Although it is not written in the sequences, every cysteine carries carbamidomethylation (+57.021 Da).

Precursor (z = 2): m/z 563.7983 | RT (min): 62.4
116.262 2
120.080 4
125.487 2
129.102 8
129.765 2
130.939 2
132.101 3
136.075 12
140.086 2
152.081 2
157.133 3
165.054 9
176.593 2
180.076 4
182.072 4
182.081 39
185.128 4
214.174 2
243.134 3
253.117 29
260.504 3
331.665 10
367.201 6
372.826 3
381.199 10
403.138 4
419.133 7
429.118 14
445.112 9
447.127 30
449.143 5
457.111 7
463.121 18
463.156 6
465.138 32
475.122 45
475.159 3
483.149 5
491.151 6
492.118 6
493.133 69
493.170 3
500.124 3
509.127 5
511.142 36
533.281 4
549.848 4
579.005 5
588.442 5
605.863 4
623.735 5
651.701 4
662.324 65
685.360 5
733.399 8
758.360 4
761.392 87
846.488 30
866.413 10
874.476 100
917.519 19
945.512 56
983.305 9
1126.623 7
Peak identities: y1+ at 182.081 | y2+ at 253.117 | b4+ at 533.281 | b5+ at 662.324 | b5++ at 331.665 | b6+ at 761.392 | b6++ at 381.199 | b7+ at 874.476 | b8+ at 945.512 | a6+ at 733.399 | a8+ at 917.519 | LA-CO internal at 157.133 | LA internal at 185.128 | immonium F at 120.080 | immonium Y at 136.075
Top candidate: RTFQEVLAY
Confidence: secure, 98%
Elemental formula: C52H79N13O15
Matched intensity: 49%
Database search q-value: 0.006
Source protein: Focadhesin (FOCAD, Q5VW36)
Protein's organism: Homo sapiens
Observed mass: 1125.582 Da
Stretches of unproven order: R1-Q4

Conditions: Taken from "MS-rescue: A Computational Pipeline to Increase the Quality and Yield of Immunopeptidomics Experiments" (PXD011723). Species: Homo sapiens. Recorded for this sample: strain: Jurkat; material: cells; health: T-cell acute lymphoblastic leukemia; treatment: lysis with Triton X-100; dose: 0.113% (w/v); detergent concentration: high relative to critical micelle concentration; extract: HLA class I immunoprecipitation (W6/32); fraction: pooled odd fractions. No protease was used to prepare these peptides. Data were collected on Orbitrap Fusion Lumos.